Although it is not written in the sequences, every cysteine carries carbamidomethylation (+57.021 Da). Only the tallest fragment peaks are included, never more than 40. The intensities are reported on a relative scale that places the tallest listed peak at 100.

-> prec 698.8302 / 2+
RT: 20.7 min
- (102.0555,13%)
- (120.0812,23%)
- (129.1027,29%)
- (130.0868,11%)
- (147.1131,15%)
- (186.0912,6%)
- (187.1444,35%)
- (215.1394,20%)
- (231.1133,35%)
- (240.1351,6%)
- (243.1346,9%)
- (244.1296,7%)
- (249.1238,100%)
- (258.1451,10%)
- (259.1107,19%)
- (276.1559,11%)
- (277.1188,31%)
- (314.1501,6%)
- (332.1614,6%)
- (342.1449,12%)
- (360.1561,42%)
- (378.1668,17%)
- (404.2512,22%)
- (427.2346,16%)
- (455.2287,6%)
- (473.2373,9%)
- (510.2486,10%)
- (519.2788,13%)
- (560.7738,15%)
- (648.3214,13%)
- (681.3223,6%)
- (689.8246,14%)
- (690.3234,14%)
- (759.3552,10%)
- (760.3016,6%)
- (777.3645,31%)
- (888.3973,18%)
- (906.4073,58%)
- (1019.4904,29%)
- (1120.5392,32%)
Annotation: 102.0555 a1 | 120.0812 immonium F | 129.1027 y1-H2O | 130.0868 y1-NH3 | 147.1131 y1 | 187.1444 int TL-CO | 215.1394 int TL | 243.1346 int LE | 244.1296 int DK | 249.1238 a2 | 258.1451 y2-H2O | 259.1107 b2-H2O | 276.1559 y2 | 277.1188 b2 | 360.1561 b3-H2O | 378.1668 b3 | 404.2512 y3 | 473.2373 b4-H2O | 510.2486 y8^2+ | 519.2788 y4 | 560.7738 y9^2+ | 648.3214 y5 | 689.8246 prec-H2O^2+ | 690.3234 prec-H2O^2+ 13C | 759.3552 y6-H2O | 777.3645 y6 | 888.3973 y7-H2O | 906.4073 y7 | 1019.4904 y8 | 1120.5392 y9
Hits:
  EFTLEEEDKEK	0.99
Mods: none
Calculated mass: 1395.6406 Da
Explained intensity: 87%
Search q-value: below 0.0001
Precursor neutral mass: 1395.646 Da
Stretches of unproven order: E1-F2

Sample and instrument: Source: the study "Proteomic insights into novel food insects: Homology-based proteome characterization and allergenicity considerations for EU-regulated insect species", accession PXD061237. Conditions of this sample: material: dried whole insect powder. Proteolysis: trypsin. Instrument for these spectra: Q Exactive HF.